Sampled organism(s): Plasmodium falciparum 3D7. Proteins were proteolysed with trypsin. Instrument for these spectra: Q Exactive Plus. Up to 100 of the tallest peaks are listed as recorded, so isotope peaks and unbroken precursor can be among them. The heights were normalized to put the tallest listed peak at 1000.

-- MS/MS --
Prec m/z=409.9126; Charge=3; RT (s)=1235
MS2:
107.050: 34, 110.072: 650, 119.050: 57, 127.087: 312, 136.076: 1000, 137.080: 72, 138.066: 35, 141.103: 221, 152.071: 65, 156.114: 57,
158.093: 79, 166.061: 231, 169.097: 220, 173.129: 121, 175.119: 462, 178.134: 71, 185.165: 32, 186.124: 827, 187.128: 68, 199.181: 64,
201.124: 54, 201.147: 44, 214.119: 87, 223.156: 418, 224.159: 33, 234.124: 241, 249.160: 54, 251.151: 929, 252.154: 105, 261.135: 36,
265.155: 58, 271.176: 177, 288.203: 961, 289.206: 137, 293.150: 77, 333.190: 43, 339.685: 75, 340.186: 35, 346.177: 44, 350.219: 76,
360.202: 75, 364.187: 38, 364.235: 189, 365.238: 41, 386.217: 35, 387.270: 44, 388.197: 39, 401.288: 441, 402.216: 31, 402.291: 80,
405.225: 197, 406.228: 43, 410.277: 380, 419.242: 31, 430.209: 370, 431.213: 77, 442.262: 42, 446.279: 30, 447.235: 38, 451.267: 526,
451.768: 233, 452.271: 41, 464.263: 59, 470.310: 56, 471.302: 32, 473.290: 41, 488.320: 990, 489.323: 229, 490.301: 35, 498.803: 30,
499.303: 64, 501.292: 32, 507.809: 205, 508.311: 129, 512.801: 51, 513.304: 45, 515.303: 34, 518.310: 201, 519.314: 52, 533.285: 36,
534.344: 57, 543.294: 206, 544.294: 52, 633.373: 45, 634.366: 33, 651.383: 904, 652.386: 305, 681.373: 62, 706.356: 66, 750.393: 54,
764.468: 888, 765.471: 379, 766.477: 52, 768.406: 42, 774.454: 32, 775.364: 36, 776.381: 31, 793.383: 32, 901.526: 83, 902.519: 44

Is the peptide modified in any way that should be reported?
No, none to report.

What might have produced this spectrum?
NVLHIYSILR, very strong

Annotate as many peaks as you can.
H immonium (110.072), Y immonium (136.076), Y immonium isotope (137.080), y1-NH3 (158.093), SI-CO internal (173.129), y1 (175.119), a2 (186.124), a2 isotope (187.128), SI internal (201.124), y3 2+ (201.147), b2 (214.119), LH-CO internal (223.156), LH-CO internal isotope (224.159), LH internal (251.151), LH internal isotope (252.154), y2-NH3 (271.176), y2 (288.203), y2 isotope (289.206), IYS-H2O internal (346.177), VLH internal (350.219), IYS internal (364.187), LHI internal (364.235), LHI internal isotope (365.238), y3 (401.288), y3 isotope (402.291), y7-H2O 2+ (442.262), b4-NH3 (447.235), y7 2+ (451.267), y7 2+ isotope (451.768), y7 2+ 2nd isotope (452.271), b4 (464.263), y4-H2O (470.310), y4 (488.320), y4 isotope (489.323), y8-H2O 2+ (498.803), y8 2+ (507.809), y8 2+ isotope (508.311), y5-H2O (633.373), y5 (651.383), y5 isotope (652.386), y6 (764.468), y6 isotope (765.471), y6 2nd isotope (766.477), y7 (901.526)

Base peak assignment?
m/z 136.076 = Y immonium; the immonium ion of tyrosine.